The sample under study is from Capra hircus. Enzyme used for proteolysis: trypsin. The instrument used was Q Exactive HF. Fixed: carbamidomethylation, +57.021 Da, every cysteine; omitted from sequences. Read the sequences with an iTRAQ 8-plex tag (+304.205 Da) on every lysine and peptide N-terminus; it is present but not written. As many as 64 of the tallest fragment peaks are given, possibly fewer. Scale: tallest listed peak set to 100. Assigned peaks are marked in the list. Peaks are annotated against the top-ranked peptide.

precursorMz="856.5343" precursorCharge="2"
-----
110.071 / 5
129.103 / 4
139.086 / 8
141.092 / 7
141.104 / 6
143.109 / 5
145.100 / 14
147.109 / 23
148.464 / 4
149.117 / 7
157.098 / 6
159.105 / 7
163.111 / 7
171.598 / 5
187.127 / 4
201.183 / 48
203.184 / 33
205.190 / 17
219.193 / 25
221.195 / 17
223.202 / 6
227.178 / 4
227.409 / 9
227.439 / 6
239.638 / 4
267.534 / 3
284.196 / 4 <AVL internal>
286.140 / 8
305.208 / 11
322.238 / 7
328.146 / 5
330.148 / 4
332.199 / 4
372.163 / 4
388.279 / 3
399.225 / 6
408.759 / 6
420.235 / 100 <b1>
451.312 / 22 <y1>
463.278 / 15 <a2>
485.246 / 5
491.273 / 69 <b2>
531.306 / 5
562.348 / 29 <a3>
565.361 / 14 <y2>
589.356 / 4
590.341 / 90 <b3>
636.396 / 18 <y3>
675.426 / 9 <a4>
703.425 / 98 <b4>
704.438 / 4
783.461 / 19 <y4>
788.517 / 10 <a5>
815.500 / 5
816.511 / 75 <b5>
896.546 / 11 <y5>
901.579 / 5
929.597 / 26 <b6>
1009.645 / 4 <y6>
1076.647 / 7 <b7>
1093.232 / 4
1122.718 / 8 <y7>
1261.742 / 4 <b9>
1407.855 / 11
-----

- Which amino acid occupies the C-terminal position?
  Lysine, i.e. K.

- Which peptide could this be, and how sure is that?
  {"DAVLLLFANK": "99%"}

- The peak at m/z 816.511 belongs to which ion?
  The ion observed at m/z 816.511 is b5. It represents the first 5 residues (DAVLL), charge 1+.